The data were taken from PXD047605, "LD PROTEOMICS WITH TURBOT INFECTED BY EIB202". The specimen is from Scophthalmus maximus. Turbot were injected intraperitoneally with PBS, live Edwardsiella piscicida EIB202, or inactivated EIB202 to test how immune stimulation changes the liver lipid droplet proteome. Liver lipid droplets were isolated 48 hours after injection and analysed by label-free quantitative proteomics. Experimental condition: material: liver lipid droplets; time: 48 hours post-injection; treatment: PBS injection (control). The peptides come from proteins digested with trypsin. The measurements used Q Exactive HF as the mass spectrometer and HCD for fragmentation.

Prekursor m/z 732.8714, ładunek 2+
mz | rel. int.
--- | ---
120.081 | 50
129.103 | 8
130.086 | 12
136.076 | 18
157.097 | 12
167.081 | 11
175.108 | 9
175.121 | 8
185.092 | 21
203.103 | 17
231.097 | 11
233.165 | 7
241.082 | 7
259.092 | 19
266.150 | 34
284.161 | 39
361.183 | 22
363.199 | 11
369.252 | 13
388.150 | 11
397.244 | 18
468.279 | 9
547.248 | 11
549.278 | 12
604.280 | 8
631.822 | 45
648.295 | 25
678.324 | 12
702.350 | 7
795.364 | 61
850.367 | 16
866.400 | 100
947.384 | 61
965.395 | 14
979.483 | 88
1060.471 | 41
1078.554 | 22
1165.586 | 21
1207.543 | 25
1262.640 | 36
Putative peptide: TTPSVIAFTADGER, secure
Modified residues: none
Molecular formula: C63H101N17O23
Calculated mass: 1463.7256 Da
Intensity explained: 66%
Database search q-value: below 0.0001
Observed mass: 1463.728 Da
Stretches of unproven order: A10-D11, G12-E13
Fragment matches: 120.08: imm. F | 175.11: a2+ | 175.12: y1+ | 185.09: b2-H2O+ | 203.10: b2+ | 266.15: internal PSV-H2O | 284.16: internal PSV | 361.18: y3+ | 397.24: internal PSVI | 468.28: internal PSVIA | 547.25: y5+ | 631.82: y12++ | 648.30: y6+ | 795.36: y7+ | 866.40: y8+ | 979.48: y9+ | 1078.55: y10+ | 1165.59: y11+ | 1262.64: y12+